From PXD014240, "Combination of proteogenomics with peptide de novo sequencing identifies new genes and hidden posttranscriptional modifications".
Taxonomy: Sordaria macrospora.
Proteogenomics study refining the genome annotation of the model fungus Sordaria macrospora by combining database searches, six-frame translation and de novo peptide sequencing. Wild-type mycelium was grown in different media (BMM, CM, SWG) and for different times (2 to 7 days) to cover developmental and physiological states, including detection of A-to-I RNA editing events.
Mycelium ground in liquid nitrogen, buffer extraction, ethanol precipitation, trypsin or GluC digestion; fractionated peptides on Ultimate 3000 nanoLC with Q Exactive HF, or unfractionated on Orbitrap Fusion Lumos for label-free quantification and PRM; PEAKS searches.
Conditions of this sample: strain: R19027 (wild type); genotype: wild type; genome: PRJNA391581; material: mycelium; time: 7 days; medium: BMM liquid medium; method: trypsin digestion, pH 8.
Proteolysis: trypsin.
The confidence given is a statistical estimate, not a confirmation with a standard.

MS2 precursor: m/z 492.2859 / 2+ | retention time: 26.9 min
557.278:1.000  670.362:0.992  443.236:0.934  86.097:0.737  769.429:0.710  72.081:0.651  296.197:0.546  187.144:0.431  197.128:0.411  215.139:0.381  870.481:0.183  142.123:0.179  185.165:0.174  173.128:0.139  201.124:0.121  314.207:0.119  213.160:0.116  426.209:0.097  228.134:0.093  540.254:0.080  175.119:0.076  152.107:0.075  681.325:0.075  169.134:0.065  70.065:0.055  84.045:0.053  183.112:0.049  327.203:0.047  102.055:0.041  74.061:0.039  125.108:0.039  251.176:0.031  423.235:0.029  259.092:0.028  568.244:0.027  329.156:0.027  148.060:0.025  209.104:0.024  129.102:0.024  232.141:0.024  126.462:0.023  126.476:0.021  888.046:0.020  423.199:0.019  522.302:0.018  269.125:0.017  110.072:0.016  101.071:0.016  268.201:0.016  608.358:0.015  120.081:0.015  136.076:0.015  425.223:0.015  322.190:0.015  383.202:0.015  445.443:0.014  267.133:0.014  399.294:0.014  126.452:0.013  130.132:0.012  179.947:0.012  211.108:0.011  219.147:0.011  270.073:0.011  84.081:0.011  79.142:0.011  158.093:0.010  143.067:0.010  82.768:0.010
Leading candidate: LTVLNPNGR
How sure: near certain, 99%
Other contenders: nothing close
Matched intensity: 88%
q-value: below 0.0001
Taxon: Sordaria macrospora
Measured neutral mass: 982.557 Da
Ion assignments: {"175.12": "y1 +R", "232.14": "y2 +G", "443.24": "y4 +PN", "557.28": "y5 +N", "670.36": "y6 +L", "769.43": "y7 +V", "870.48": "y8 +T", "215.14": "b2 +LT", "314.21": "b3 +V", "158.09": "y1-NH3", "329.16": "y3-NH3", "425.22": "y4-H2O", "426.21": "y4-NH3", "540.25": "y5-NH3", "197.13": "b2-H2O", "296.20": "b3-H2O", "187.14": "a2", "173.13": "int TV-CO", "183.11": "int TV-H2O", "185.17": "int VL-CO", "201.12": "int TV", "213.16": "int VL", "228.13": "int LN", "269.13": "int PNG", "327.20": "int VLN", "70.07": "imm(P)", "72.08": "imm(V)", "74.06": "imm(T)", "86.10": "imm(L/I)"}